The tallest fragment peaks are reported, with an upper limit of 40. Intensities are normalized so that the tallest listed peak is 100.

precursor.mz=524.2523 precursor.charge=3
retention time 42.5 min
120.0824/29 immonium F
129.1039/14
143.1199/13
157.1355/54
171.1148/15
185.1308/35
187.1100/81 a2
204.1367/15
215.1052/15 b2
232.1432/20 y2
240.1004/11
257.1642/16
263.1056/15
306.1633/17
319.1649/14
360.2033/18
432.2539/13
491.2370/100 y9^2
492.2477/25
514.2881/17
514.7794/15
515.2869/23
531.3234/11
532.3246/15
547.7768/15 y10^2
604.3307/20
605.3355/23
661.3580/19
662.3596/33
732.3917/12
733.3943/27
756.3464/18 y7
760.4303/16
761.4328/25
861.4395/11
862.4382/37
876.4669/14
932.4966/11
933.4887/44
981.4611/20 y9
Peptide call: DVFDLPQSGHENGR - 0.90
Error: +11.4 ppm | Intensity explained: 31% | Cleavages seen: 5 of 13 | Protein match: Lactoylglutathione lyase (KIJ07_01195, A0ABS7V106) | Organism: Leuconostoc gelidum | Observed mass: 1569.735 Da | Order not fixed by the main ion series: D1-V2, F3-D4, P6-Q7, S8-N12, G13-R14

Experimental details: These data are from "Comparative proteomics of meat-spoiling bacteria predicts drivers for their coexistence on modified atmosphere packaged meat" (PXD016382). Sample details: material: bacterial cells; medium: meat simulation medium; time: exponential growth phase. Proteolytic enzyme: trypsin. For these measurements the instrument was Q Exactive HF-X and fragmentation was done by HCD.